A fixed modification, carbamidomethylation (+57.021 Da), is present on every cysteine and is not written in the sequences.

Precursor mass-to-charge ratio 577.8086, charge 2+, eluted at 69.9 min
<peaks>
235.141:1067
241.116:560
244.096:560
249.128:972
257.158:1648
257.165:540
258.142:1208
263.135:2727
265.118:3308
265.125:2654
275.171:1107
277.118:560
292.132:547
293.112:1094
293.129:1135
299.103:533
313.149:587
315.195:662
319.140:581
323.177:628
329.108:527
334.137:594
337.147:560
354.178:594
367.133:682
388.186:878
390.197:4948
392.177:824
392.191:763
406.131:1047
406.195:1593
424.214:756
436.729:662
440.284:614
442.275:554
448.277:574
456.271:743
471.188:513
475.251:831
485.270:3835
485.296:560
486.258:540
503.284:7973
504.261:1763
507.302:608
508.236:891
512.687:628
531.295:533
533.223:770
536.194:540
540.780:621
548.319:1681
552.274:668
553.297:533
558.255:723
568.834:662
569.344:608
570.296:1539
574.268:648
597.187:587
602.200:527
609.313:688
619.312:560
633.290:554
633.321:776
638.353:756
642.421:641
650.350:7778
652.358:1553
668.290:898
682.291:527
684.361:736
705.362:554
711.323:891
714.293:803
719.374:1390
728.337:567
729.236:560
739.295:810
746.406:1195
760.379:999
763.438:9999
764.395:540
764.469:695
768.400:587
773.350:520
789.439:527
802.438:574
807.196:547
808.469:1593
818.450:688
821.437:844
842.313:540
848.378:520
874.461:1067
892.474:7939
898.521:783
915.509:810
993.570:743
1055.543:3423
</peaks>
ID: VYELFLDQK 99%
Formula: C55H83N11O16
Monoisotopic mass: 1153.6019 Da
Intensity explained: 51%
Species: Schizosaccharomyces pombe
Stretches of unproven order: Q8-K9
Identified fragments: 235.141 -> a2, 258.142 -> y2-NH3, 263.135 -> b2, 265.118 -> int YE-CO, 275.171 -> y2, 293.112 -> int YE, 388.186 -> int YEL-H2O, 390.197 -> y3, 392.177 -> b3, 406.195 -> int YEL, 485.270 -> y4-H2O, 486.258 -> y4-NH3, 503.284 -> y4, 633.321 -> y5-NH3, 650.350 -> y5, 746.406 -> y6-NH3, 763.438 -> y6, 874.461 -> y7-H2O, 892.474 -> y7, 1055.543 -> y8

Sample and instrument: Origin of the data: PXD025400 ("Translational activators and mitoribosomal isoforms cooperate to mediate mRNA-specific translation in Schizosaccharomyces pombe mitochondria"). Organism of origin: Schizosaccharomyces pombe 927. Recorded for this sample: material: mitochondria; extract: anti-cMyc immunoprecipitate. The proteins underwent trypsin digestion. Instrument for these spectra: timsTOF Pro.